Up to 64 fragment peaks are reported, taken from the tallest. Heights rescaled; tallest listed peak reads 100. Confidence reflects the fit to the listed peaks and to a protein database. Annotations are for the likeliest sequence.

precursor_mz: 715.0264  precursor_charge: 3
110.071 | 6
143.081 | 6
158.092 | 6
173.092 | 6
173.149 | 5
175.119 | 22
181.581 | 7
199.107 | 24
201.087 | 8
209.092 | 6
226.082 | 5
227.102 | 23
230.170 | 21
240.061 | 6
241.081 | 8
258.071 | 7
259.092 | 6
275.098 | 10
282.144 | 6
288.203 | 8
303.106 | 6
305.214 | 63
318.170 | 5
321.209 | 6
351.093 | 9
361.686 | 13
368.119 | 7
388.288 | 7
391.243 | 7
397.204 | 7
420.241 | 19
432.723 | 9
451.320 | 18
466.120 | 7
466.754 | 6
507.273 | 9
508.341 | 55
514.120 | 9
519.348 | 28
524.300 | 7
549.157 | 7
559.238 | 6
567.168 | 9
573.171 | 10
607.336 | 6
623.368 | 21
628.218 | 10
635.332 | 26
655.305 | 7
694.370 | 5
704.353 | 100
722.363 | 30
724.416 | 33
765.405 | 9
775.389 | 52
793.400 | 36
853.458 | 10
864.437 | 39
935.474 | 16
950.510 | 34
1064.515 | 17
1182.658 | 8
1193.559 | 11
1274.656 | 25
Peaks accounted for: y1 +K(+304.21) = 451.320, y2 +G = 508.341, y3 +D = 623.368, y4 +T = 724.416, y5 +E = 853.458, y6 +P = 950.510, b1 +(+304.21)-D = 420.241, b2 +S = 507.273, b3 +Q = 635.332, b4 +S = 722.363, b5 +A = 793.400, b6 +A = 864.437, b7 +A = 935.474, b8 +E = 1064.515, b9 +E = 1193.559, y6-H2O++ = 466.754, b4-H2O = 704.353, b5-H2O = 775.389, a3 = 607.336, a4 = 694.370, a5 = 765.405, int. AA = 143.081, int. AE-CO = 173.092, int. EP-CO = 199.107, int. AE = 201.087, int. EP-H2O = 209.092, int. EP = 227.102, int. EE-H2O = 241.081, int. EE = 259.092, cleaved tag = 305.214
Peptide candidates:
1. (+304.21)-DSQSAAAEEPETDGK(+304.21) (99%)
Chemical formula: C76[13C]14H145N19[15N]4O36; Precursor error: +0.0 ppm; Protein match: Protein PRRC2A (Prrc2a, Q7TSC1); Neutral mass: 2142.057 Da; Residues whose order the peaks leave open: none

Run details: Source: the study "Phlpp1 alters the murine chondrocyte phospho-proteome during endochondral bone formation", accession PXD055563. Taxonomy: Mus musculus. The sample: material: chondrocytes; extract: total protein (unenriched); fraction: 07. The proteins had been digested by trypsin. Instrument for these spectra: Orbitrap Fusion Lumos.